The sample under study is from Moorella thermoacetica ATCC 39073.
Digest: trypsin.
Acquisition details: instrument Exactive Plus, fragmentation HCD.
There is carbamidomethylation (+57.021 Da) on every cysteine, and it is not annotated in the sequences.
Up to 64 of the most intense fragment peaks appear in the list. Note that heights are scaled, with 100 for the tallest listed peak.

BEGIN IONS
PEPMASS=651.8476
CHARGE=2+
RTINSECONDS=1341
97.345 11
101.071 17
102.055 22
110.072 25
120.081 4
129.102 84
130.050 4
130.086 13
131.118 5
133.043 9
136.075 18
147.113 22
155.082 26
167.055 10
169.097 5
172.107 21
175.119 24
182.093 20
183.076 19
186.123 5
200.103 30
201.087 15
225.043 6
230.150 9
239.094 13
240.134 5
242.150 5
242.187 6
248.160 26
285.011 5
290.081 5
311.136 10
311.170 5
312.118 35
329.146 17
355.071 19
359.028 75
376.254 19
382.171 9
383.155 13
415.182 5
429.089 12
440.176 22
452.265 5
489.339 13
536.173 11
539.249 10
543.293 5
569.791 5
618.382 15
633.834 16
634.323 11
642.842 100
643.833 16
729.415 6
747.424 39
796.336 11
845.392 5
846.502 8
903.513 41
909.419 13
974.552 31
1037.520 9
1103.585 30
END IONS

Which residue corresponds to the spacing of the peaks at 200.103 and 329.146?
The distance between the peaks is 129.043, which fits the residue mass of glutamate (E), 129.043.

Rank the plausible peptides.
QAEAGVEELKTK
Est. probability: 99%
Alternatives: none found

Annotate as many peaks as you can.
642.84 is precursor-H2O++; 129.10 is y1-H2O; 903.51 is y8; 747.42 is y6; 312.12 is b3-NH3; 974.55 is y9; 1103.59 is y10; 200.10 is b2; 248.16 is y2; 440.18 is b5-NH3; 147.11 is y1; 102.06 is Imm-E; 172.11 is a2; 182.09 is b2-H2O; 376.25 is y3; 183.08 is b2-NH3; 101.07 is a1; 329.15 is b3; 201.09 is internal AE; 618.38 is y5; 383.16 is b4-NH3; 130.09 is y1-NH3; 489.34 is y4; 311.14 is b3-H2O; 539.25 is b6-NH3; 230.15 is y2-H2O; 382.17 is b4-H2O; 1037.52 is b10-H2O; 729.42 is y6-H2O; 242.19 is internal LK; 415.18 is internal GVEE; 543.29 is y10-H2O++; 452.27 is y8++; 569.79 is b11-H2O++

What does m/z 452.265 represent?
At m/z 452.265 the ion is y8++, which denotes the last 8 residues (GVEELKTK), charge 2+.